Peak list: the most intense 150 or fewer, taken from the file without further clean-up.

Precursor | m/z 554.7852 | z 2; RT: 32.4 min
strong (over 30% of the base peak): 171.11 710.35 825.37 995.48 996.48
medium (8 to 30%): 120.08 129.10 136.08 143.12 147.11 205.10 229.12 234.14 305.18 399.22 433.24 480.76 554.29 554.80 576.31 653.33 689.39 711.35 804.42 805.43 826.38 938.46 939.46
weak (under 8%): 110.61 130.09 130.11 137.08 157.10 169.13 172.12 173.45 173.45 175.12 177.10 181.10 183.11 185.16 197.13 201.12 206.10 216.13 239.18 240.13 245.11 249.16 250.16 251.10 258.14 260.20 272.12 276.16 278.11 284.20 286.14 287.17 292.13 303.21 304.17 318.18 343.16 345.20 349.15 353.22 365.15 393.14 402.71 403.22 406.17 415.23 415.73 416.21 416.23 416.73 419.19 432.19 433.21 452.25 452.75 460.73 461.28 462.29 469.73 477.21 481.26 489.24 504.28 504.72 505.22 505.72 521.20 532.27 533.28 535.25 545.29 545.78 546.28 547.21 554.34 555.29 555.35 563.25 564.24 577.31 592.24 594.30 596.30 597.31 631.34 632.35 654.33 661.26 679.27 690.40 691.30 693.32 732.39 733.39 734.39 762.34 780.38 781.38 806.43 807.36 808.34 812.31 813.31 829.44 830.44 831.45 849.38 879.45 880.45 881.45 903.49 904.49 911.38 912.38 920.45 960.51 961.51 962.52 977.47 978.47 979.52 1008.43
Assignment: IGLDGGYQASK (confidence 99%)
Molecular formula: C48H77N13O17
Mass error: -0.2 ppm
Organism: Sulfurospirillum multivorans
Observed mass: 1107.556 Da
Residues the ladder does not order: none
Peak labels: y1 = 147.11; y2 = 234.14; y3 = 305.18; y4 = 433.24; y5 = 596.30; y6 = 653.33; y7 = 710.35; y8 = 825.37; y9 = 938.46; y9²⁺ = 469.73; y10 = 995.48; b2 = 171.11; b3 = 284.20; b4 = 399.22; y1-H2O = 129.10; y1-NH3 = 130.09; y2-H2O = 216.13; y3-H2O = 287.17; y4-H2O = 415.23; y4-NH3 = 416.21; y7-NH3 = 693.32; y8-H2O = 807.36; y8-NH3 = 808.34; y9-H2O = 920.45; y9-H2O²⁺ = 460.73; y10-H2O = 977.47; y10-H2O²⁺ = 489.24; a2 = 143.12; precursor-H2O²⁺ = 545.78; int. LD-CO = 201.12; int. LD = 229.12; int. GGY = 278.11; int. GLD = 286.14; int. YQ = 292.13; int. GLDG = 343.16; int. GYQ = 349.15; int. DGGY = 393.14; int. GGYQ = 406.17; imm. Y = 136.08; y1-H2O 13C = 130.11; imm. Y 13C = 137.08; b2 13C = 172.12; precursor-H2O²⁺ 13C = 546.28; y5 13C = 597.31; y6 13C = 654.33; y7 13C = 711.35; y8 13C = 826.38; y9 13C = 939.46; y10-H2O 13C = 978.47; y10 13C = 996.48

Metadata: The study's record names Sulfurospirillum multivorans and Sulfurospirillum cavolei NBRC 109482. For digestion, trypsin was used. MS2 spectra: HCD, acquired on Orbitrap Fusion.